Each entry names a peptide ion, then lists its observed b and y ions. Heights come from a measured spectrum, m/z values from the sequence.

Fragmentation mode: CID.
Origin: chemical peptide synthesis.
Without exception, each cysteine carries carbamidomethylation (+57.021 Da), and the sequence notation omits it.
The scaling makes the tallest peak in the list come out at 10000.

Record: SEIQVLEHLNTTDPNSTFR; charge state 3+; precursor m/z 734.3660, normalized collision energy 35
#1 Masse 1531.71 Int. 25 y13
#2 Masse 1480.73 Int. 518 b13
#3 Masse 1365.70 Int. 149 b12
#4 Masse 1265.61 Int. 349 y11
#5 Masse 1264.65 Int. 457 b11
#6 Masse 1163.61 Int. 1855 b10
#7 Masse 1152.53 Int. 559 y10
#8 Masse 1057.53 Int. 12 y18^2
#9 Masse 1049.56 Int. 1627 b9
#10 Masse 1038.49 Int. 1683 y9
#11 Masse 1013.99 Int. 192 b18^2
#12 Masse 993.01 Int. 2673 y17^2
#13 Masse 940.46 Int. 341 b17^2
#14 Masse 937.44 Int. 5649 y8
#15 Masse 936.48 Int. 4238 b8
#16 Masse 936.47 Int. 4238 y16^2
#17 Masse 889.93 Int. 112 b16^2
#18 Masse 846.42 Int. 1407 b15^2
#19 Masse 836.39 Int. 5835 y7
#20 Masse 822.90 Int. 3132 y14^2
#21 Masse 799.42 Int. 836 b7
#22 Masse 789.39 Int. 254 b14^2
#23 Masse 766.36 Int. 1168 y13^2
#24 Masse 740.87 Int. 160 b13^2
#25 Masse 721.36 Int. 10000 y6
#26 Masse 701.84 Int. 1614 y12^2
#27 Masse 683.35 Int. 1146 b12^2
#28 Masse 670.38 Int. 1100 b6
#29 Masse 633.31 Int. 4607 y11^2
#30 Masse 632.83 Int. 4607 b11^2
#31 Masse 624.31 Int. 2360 y5
#32 Masse 582.31 Int. 2234 b10^2
#33 Masse 576.77 Int. 485 y10^2
#34 Masse 557.29 Int. 1997 b5
#35 Masse 525.28 Int. 683 b9^2
#36 Masse 519.75 Int. 767 y9^2
#37 Masse 510.27 Int. 1768 y4
#38 Masse 469.22 Int. 1073 y8^2
#39 Masse 468.74 Int. 1073 b8^2
#40 Masse 458.22 Int. 818 b4
#41 Masse 423.24 Int. 394 y3
#42 Masse 418.70 Int. 703 y7^2
#43 Masse 361.19 Int. 2952 y6^2
#44 Masse 330.17 Int. 1223 b3
#45 Masse 322.19 Int. 337 y2
#46 Masse 217.08 Int. 544 b2
#47 Masse 212.12 Int. 43 y3^2

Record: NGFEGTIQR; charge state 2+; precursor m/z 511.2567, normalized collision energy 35
#1 Masse 907.46 Int. 189 y8
#2 Masse 850.44 Int. 1282 y7
#3 Masse 847.39 Int. 514 b8
#4 Masse 719.34 Int. 217 b7
#5 Masse 703.37 Int. 10000 y6
#6 Masse 606.25 Int. 243 b6
#7 Masse 574.33 Int. 8047 y5
#8 Masse 517.31 Int. 540 y4
#9 Masse 505.20 Int. 87 b5
#10 Masse 454.24 Int. 789 y8^2
#11 Masse 448.18 Int. 3171 b4
#12 Masse 425.72 Int. 1565 y7^2
#13 Masse 416.26 Int. 1788 y3
#14 Masse 352.19 Int. 133 y6^2
#15 Masse 319.14 Int. 6992 b3
#16 Masse 303.18 Int. 1532 y2
#17 Masse 259.16 Int. 12 y4^2
#18 Masse 175.12 Int. 673 y1
#19 Masse 172.07 Int. 386 b2

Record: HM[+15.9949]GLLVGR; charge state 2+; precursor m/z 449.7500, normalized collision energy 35
#1 Masse 761.43 Int. 4766 y7
#2 Masse 724.38 Int. 202 b7
#3 Masse 667.36 Int. 565 b6
#4 Masse 614.40 Int. 10000 y6
#5 Masse 568.29 Int. 425 b5
#6 Masse 557.38 Int. 532 y5
#7 Masse 455.21 Int. 160 b4
#8 Masse 444.29 Int. 1157 y4
#9 Masse 381.22 Int. 524 y7^2
#10 Masse 362.69 Int. 41 b7^2
#11 Masse 342.12 Int. 142 b3
#12 Masse 334.18 Int. 9 b6^2
#13 Masse 331.21 Int. 577 y3
#14 Masse 285.10 Int. 2563 b2
#15 Masse 284.65 Int. 37 b5^2
#16 Masse 279.19 Int. 25 y5^2
#17 Masse 232.14 Int. 564 y2
#18 Masse 228.11 Int. 22 b4^2
#19 Masse 175.12 Int. 211 y1

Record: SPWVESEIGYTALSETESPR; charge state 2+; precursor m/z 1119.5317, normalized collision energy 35
#1 Masse 1966.89 Int. 835 b18
#2 Masse 1879.86 Int. 911 b17
#3 Masse 1867.89 Int. 204 y17
#4 Masse 1768.82 Int. 1553 y16
#5 Masse 1750.82 Int. 449 b16
#6 Masse 1649.77 Int. 566 b15
#7 Masse 1639.78 Int. 1365 y15
#8 Masse 1552.75 Int. 1090 y14
#9 Masse 1520.73 Int. 420 b14
#10 Masse 1433.69 Int. 2544 b13
#11 Masse 1423.71 Int. 3452 y13
#12 Masse 1320.61 Int. 1011 b12
#13 Masse 1310.62 Int. 10000 y12
#14 Masse 1253.60 Int. 3813 y11
#15 Masse 1249.57 Int. 1157 b11
#16 Masse 1148.53 Int. 1946 b10
#17 Masse 1090.54 Int. 5835 y10
#18 Masse 1027.49 Int. 3513 y18^2
#19 Masse 989.49 Int. 3123 y9
#20 Masse 985.46 Int. 1063 b9
#21 Masse 934.45 Int. 408 y17^2
#22 Masse 928.44 Int. 3103 b8
#23 Masse 918.45 Int. 2117 y8
#24 Masse 820.39 Int. 288 y15^2
#25 Masse 815.36 Int. 1603 b7
#26 Masse 805.37 Int. 4697 y7
#27 Masse 718.34 Int. 1024 y6
#28 Masse 712.36 Int. 93 y13^2
#29 Masse 686.31 Int. 490 b6
#30 Masse 627.30 Int. 193 y11^2
#31 Masse 599.28 Int. 768 b5
#32 Masse 589.29 Int. 1523 y5
#33 Masse 488.25 Int. 362 y4
#34 Masse 470.24 Int. 547 b4
#35 Masse 371.17 Int. 355 b3
#36 Masse 359.20 Int. 521 y3

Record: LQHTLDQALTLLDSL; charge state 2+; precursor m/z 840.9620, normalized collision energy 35
#1 Masse 1549.82 Int. 37 b14
#2 Masse 1462.79 Int. 456 b13
#3 Masse 1439.77 Int. 561 y13
#4 Masse 1347.76 Int. 3179 b12
#5 Masse 1302.72 Int. 345 y12
#6 Masse 1234.68 Int. 5122 b11
#7 Masse 1201.67 Int. 883 y11
#8 Masse 1121.59 Int. 4697 b10
#9 Masse 1088.58 Int. 1892 y10
#10 Masse 1020.55 Int. 8286 b9
#11 Masse 973.56 Int. 2411 y9
#12 Masse 907.46 Int. 3137 b8
#13 Masse 845.50 Int. 78 y8
#14 Masse 784.42 Int. 3909 y14^2
#15 Masse 775.41 Int. 9443 b14^2
#16 Masse 774.46 Int. 8647 y7
#17 Masse 731.90 Int. 10000 b13^2
#18 Masse 720.39 Int. 900 y13^2
#19 Masse 708.37 Int. 4873 b6
#20 Masse 674.39 Int. 2812 b12^2
#21 Masse 661.38 Int. 4500 y6
#22 Masse 617.84 Int. 2272 b11^2
#23 Masse 593.34 Int. 4927 b5
#24 Masse 561.30 Int. 1785 b10^2
#25 Masse 560.33 Int. 2261 y5
#26 Masse 480.26 Int. 831 b4
#27 Masse 454.24 Int. 859 b8^2
#28 Masse 447.24 Int. 2061 y4
#29 Masse 379.21 Int. 221 b3
#30 Masse 334.16 Int. 1027 y3
#31 Masse 242.15 Int. 78 b2

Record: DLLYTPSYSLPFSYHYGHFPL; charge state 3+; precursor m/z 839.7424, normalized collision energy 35
#1 Masse 1814.85 Int. 4 y15
#2 Masse 1784.85 Int. 4 b15
#3 Masse 1727.82 Int. 6 y14
#4 Masse 1564.76 Int. 2 y13
#5 Masse 1484.73 Int. 7 b13
#6 Masse 1477.73 Int. 21 y12
#7 Masse 1397.70 Int. 5 b12
#8 Masse 1364.64 Int. 198 y11
#9 Masse 1267.59 Int. 45 y10
#10 Masse 1250.63 Int. 18 b11
#11 Masse 1201.60 Int. 38 y20^2
#12 Masse 1193.56 Int. 65 b20^2
#13 Masse 1153.58 Int. 51 b10
#14 Masse 1145.05 Int. 2913 y19^2
#15 Masse 1145.04 Int. 2913 b19^2
#16 Masse 1120.52 Int. 67 y9
#17 Masse 1088.51 Int. 9541 y18^2
#18 Masse 1071.50 Int. 61 b18^2
#19 Masse 1040.49 Int. 59 b9
#20 Masse 1033.49 Int. 86 y8
#21 Masse 1006.98 Int. 9150 y17^2
#22 Masse 974.46 Int. 132 b16^2
#23 Masse 956.46 Int. 10000 y16^2
#24 Masse 953.46 Int. 51 b8
#25 Masse 907.93 Int. 121 y15^2
#26 Masse 892.93 Int. 112 b15^2
#27 Masse 870.43 Int. 57 y7
#28 Masse 864.41 Int. 100 y14^2
#29 Masse 790.40 Int. 268 b7
#30 Masse 782.88 Int. 593 y13^2
#31 Masse 739.37 Int. 147 y12^2
#32 Masse 733.37 Int. 160 y6
#33 Masse 703.37 Int. 230 b6
#34 Masse 682.82 Int. 484 y11^2
#35 Masse 634.30 Int. 34 y10^2
#36 Masse 606.31 Int. 1103 b5
#37 Masse 570.30 Int. 90 y5
#38 Masse 517.25 Int. 22 y8^2
#39 Masse 513.28 Int. 79 y4
#40 Masse 505.27 Int. 612 b4
#41 Masse 435.72 Int. 14 y7^2
#42 Masse 376.22 Int. 68 y3
#43 Masse 367.19 Int. 22 y6^2
#44 Masse 342.20 Int. 1180 b3
#45 Masse 257.14 Int. 17 y4^2
#46 Masse 229.15 Int. 6 y2
#47 Masse 229.12 Int. 6 b2

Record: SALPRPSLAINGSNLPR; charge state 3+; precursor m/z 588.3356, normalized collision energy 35
#1 Masse 1238.69 Int. 4 y12
#2 Masse 1177.67 Int. 3 b12
#3 Masse 1141.63 Int. 3 y11
#4 Masse 1120.65 Int. 34 b11
#5 Masse 1006.60 Int. 940 b10
#6 Masse 941.52 Int. 31 y9
#7 Masse 893.52 Int. 2729 b9
#8 Masse 870.48 Int. 312 y8
#9 Masse 838.48 Int. 29 y16^2
#10 Masse 822.48 Int. 489 b8
#11 Masse 802.97 Int. 897 y15^2
#12 Masse 794.94 Int. 691 b16^2
#13 Masse 757.40 Int. 3564 y7
#14 Masse 746.42 Int. 10000 y14^2
#15 Masse 746.42 Int. 10000 b15^2
#16 Masse 709.40 Int. 71 b7
#17 Masse 697.90 Int. 68 y13^2
#18 Masse 689.88 Int. 933 b14^2
#19 Masse 643.35 Int. 3164 y6
#20 Masse 632.85 Int. 760 b13^2
#21 Masse 622.37 Int. 134 b6
#22 Masse 619.85 Int. 132 y12^2
#23 Masse 571.32 Int. 161 y11^2
#24 Masse 560.83 Int. 2064 b11^2
#25 Masse 527.80 Int. 32 y10^2
#26 Masse 525.31 Int. 215 b5
#27 Masse 503.81 Int. 2515 b10^2
#28 Masse 499.30 Int. 904 y4
#29 Masse 471.26 Int. 178 y9^2
#30 Masse 447.26 Int. 2368 b9^2
#31 Masse 435.74 Int. 880 y8^2
#32 Masse 411.75 Int. 188 b8^2
#33 Masse 385.26 Int. 693 y3
#34 Masse 379.20 Int. 750 y7^2
#35 Masse 369.21 Int. 57 b4
#36 Masse 355.20 Int. 30 b7^2
#37 Masse 322.18 Int. 33 y6^2
#38 Masse 311.69 Int. 19 b6^2
#39 Masse 293.67 Int. 33 y5^2
#40 Masse 272.17 Int. 2600 y2
#41 Masse 272.16 Int. 2600 b3
#42 Masse 193.13 Int. 4 y3^2
#43 Masse 175.12 Int. 91 y1

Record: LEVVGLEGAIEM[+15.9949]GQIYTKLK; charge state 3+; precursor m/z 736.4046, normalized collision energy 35
#1 Masse 1442.72 Int. 5 b14
#2 Masse 1314.66 Int. 11 b13
#3 Masse 1226.64 Int. 32 y10
#4 Masse 1110.60 Int. 31 b11
#5 Masse 1097.60 Int. 63 y9
#6 Masse 1031.05 Int. 83 b19^2
#7 Masse 974.51 Int. 100 b18^2
#8 Masse 950.57 Int. 158 y8
#9 Masse 933.51 Int. 8359 y17^2
#10 Masse 893.55 Int. 69 y7
#11 Masse 883.97 Int. 10000 y16^2
#12 Masse 868.48 Int. 42 b9
#13 Masse 855.46 Int. 1445 y15^2
#14 Masse 798.92 Int. 2190 y14^2
#15 Masse 797.44 Int. 100 b8
#16 Masse 765.49 Int. 62 y6
#17 Masse 740.42 Int. 4 b7
#18 Masse 705.89 Int. 260 y12^2
#19 Masse 670.37 Int. 165 y11^2
#20 Masse 652.40 Int. 63 y5
#21 Masse 613.83 Int. 130 y10^2
#22 Masse 611.38 Int. 407 b6
#23 Masse 549.30 Int. 50 y9^2
#24 Masse 498.29 Int. 245 b5
#25 Masse 489.34 Int. 52 y4
#26 Masse 447.28 Int. 23 y7^2
#27 Masse 441.27 Int. 754 b4
#28 Masse 388.29 Int. 20 y3
#29 Masse 383.25 Int. 37 y6^2
#30 Masse 342.20 Int. 1373 b3
#31 Masse 260.20 Int. 43 y2
#32 Masse 245.17 Int. 20 y4^2
#33 Masse 243.13 Int. 1616 b2

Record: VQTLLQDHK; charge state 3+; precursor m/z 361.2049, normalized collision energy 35
#1 Masse 854.47 Int. 11 y7
#2 Masse 798.44 Int. 18 b7
#3 Masse 753.43 Int. 23 y6
#4 Masse 683.41 Int. 19 b6
#5 Masse 640.34 Int. 421 y5
#6 Masse 555.35 Int. 143 b5
#7 Masse 527.26 Int. 455 y4
#8 Masse 491.77 Int. 2974 y8^2
#9 Masse 468.25 Int. 115 b8^2
#10 Masse 442.27 Int. 421 b4
#11 Masse 427.74 Int. 10000 y7^2
#12 Masse 399.20 Int. 404 y3
#13 Masse 377.22 Int. 250 y6^2
#14 Masse 329.18 Int. 152 b3
#15 Masse 320.67 Int. 231 y5^2
#16 Masse 284.17 Int. 228 y2
#17 Masse 264.13 Int. 129 y4^2
#18 Masse 228.13 Int. 1173 b2
#19 Masse 200.10 Int. 104 y3^2
#20 Masse 147.11 Int. 81 y1
#21 Masse 142.59 Int. 102 y2^2